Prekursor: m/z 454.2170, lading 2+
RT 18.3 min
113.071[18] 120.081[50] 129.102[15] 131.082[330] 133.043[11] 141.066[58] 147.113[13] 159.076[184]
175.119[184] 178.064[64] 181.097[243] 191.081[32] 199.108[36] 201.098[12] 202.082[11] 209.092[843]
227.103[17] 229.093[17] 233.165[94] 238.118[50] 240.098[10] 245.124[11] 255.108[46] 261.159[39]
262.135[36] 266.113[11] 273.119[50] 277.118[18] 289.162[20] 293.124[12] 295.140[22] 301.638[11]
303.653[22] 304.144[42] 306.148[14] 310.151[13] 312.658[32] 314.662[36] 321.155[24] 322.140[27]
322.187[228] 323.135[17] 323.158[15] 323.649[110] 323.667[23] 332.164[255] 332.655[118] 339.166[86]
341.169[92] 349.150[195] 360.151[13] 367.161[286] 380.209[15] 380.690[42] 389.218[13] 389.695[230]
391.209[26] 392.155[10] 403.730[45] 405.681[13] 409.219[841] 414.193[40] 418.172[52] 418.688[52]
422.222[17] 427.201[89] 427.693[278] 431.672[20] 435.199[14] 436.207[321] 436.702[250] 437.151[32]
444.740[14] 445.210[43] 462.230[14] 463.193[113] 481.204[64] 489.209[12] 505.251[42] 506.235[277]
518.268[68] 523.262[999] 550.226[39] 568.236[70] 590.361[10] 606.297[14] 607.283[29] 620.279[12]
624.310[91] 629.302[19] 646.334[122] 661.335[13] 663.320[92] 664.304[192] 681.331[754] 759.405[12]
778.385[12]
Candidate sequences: {"EPGTNSFR": "confident, 99%"}
PTMs: none
Monoisotopic mass: 906.4195 Da
Matched intensity: 71%
Bonds covered: 7 of 7
Observed mass: 906.419 Da
Residues whose order the peaks leave open: none
Annotated peaks:
y1	175.119
y2	322.187
y3	409.219
y4	523.262
y4^2	262.135
y5	624.310
y5^2	312.658
y6	681.331
y6^2	341.169
y7	778.385
y7^2	389.695
b2	227.103
y3-18	391.209
y4-18	505.251
y4-17	506.235
y5-18	606.297
y5-17	607.283
y5-18^2	303.653
y5-17^2	304.144
y6-18	663.320
y6-17	664.304
y6-18^2	332.164
y6-17^2	332.655
y7-18^2	380.690
b2-18	209.092
b3-18	266.113
b4-18	367.161
b5-18	481.204
b6-18	568.236
a2	199.108
p-18^2	445.210
int. GT-28	131.082
int. GT-18	141.066
int. GT	159.076
int. NS	202.082
int. GTN-18	255.108
int. GTN	273.119
int. NSF	349.150
int. GTNS	360.151
imm(F)	120.081
Likely co-fragmented peptide: FLQQTGGR [z=2] - b2 261.159, y3 289.162, b3 389.218, y5 518.268, y7 759.405

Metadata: The sample: run type: standard. Fragmented using HCD. Source: synthetic peptides.